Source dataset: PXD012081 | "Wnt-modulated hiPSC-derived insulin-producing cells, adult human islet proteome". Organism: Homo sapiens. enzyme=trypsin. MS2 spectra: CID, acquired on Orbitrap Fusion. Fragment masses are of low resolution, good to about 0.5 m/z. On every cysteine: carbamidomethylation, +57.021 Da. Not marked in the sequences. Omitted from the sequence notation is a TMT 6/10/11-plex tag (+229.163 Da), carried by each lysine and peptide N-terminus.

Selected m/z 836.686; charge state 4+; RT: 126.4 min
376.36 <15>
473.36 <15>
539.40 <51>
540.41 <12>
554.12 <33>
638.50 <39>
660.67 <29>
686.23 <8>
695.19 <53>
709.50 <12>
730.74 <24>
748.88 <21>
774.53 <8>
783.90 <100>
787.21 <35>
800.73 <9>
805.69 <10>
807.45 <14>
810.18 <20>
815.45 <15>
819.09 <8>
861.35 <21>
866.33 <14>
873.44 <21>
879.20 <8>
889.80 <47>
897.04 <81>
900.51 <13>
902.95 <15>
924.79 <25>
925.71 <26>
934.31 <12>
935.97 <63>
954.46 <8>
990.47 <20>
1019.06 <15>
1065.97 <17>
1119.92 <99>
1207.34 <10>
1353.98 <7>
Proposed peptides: no reliable match
Precursor neutral mass: 3342.715 Da